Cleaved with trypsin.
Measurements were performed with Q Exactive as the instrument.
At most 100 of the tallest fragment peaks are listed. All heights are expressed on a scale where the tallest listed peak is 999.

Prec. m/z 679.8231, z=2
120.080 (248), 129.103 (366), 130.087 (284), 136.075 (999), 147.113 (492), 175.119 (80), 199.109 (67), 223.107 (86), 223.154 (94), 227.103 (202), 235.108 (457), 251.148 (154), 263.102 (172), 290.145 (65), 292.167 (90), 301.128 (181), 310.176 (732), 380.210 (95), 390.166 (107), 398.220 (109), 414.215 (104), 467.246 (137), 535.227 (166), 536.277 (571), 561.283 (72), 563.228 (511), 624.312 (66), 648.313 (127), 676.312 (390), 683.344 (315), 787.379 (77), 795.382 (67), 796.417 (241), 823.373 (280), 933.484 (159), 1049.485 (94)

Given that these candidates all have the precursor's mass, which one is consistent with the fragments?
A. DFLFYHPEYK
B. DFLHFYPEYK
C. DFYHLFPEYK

Which one? C, DFYHLFPEYK.

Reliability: confident, 99%
Fragment annotation:
147.11 y1
310.18 y2
536.28 y4
683.34 y5
796.42 y6
933.48 y7
467.25 y7 2+
263.10 b2
563.23 b4
676.31 b5
823.37 b6
1049.49 b8
129.10 y1-H2O
130.09 y1-NH3
292.17 y2-H2O
235.11 a2
535.23 a4
648.31 a5
795.38 a6
199.11 internal PE-CO
227.10 internal PE
301.13 internal YH
390.17 internal PEY
398.22 internal HLF
414.22 internal YHL
561.28 internal FYHL
120.08 imm(F)
136.08 imm(Y)